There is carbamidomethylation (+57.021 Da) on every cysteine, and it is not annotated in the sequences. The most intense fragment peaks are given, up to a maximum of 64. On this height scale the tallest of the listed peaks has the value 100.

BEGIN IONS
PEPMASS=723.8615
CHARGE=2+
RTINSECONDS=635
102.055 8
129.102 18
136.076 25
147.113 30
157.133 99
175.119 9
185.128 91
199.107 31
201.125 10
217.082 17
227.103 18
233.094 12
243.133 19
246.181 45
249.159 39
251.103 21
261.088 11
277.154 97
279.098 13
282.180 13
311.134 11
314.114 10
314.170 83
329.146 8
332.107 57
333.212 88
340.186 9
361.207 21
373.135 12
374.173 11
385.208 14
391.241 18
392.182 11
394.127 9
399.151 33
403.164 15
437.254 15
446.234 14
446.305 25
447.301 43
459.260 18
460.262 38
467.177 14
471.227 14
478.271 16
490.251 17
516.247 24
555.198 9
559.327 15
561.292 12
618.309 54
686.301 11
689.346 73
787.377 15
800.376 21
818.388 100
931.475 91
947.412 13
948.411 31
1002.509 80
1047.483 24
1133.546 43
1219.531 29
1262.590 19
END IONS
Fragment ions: {"y1 +K": 147.113, "y2 +V": 246.181, "y3 +D": 361.207, "y4 +E": 490.251, "y5 +A": 561.292, "y6 +G": 618.309, "y7 +A": 689.346, "y8 +E": 818.388, "y9 +I": 931.475, "y10 +A": 1002.509, "y11 +M": 1133.546, "y12 +E": 1262.590, "b2 +AL": 185.128, "b3 +E": 314.170, "b5 +MA": 516.247, "y1-18": 129.102, "y8-18": 800.376, "a2": 157.133, "EM-28 internal": 233.094, "LE internal": 243.133, "EM internal": 261.088, "EAGA internal": 329.146, "GAED internal": 373.135, "LEM internal": 374.173, "AIEA internal": 385.208, "immonium E": 102.055}
Sequence: ALEMAIEAGAEDVK
Assignment confidence: high, 99%
Other candidates: none found
Elemental formula: C61H103N15O23S | Calculated monoisotopic mass: 1445.7072 Da | Bond coverage: 12 of 13 | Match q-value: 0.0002

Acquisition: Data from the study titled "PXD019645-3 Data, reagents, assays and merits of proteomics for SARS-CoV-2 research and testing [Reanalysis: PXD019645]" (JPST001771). Protein digestion was performed with trypsin. Instrument used: Orbitrap Fusion Lumos.